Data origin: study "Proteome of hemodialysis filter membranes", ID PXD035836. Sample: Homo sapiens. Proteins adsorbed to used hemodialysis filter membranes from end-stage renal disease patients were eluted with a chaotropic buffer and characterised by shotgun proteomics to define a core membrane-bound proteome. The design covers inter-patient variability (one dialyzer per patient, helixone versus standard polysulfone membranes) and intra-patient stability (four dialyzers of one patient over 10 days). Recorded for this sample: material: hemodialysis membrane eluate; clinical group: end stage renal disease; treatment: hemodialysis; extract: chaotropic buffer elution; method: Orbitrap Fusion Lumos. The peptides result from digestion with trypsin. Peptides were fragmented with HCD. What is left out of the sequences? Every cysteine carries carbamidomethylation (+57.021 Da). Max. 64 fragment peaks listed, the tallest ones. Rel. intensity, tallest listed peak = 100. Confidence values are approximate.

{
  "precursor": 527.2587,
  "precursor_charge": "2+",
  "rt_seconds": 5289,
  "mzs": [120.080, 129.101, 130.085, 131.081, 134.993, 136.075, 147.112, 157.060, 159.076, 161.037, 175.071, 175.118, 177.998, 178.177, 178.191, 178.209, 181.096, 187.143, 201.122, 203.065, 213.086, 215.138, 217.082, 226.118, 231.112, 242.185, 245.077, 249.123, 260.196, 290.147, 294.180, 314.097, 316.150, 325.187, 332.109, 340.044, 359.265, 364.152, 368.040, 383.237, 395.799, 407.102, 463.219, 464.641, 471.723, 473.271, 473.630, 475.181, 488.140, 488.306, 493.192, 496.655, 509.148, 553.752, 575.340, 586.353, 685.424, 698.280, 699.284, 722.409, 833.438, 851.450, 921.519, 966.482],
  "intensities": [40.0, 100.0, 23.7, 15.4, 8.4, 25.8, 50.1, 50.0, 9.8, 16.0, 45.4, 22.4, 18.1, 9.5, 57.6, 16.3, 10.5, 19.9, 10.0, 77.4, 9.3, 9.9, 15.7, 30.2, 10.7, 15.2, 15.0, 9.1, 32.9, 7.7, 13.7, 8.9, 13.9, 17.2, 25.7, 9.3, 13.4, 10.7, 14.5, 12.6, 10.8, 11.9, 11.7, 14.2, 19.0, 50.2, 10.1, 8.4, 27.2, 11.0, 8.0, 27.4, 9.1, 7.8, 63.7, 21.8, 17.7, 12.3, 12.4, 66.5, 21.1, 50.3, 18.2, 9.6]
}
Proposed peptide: SDEFSEVIK, 99%
Mods: none
Chemical formula: C46H72N10O18
Matched intensity: 48%
Peptide ends: one end was not made by the enzyme
Interpreted peaks:
m/z 120.080: Imm-F
m/z 129.101: y1-H2O
m/z 130.085: y1-NH3
m/z 147.112: y1
m/z 175.071: a2
m/z 203.065: b2
m/z 242.185: y2-H2O
m/z 260.196: y2
m/z 314.097: b3-H2O
m/z 316.150: int. SEV
m/z 332.109: b3
m/z 359.265: y3
m/z 364.152: int. EFS
m/z 463.219: int. FSEV
m/z 488.306: y4
m/z 493.192: int. EFSE
m/z 575.340: y5
m/z 722.409: y6
m/z 833.438: y7-H2O
m/z 851.450: y7
m/z 966.482: y8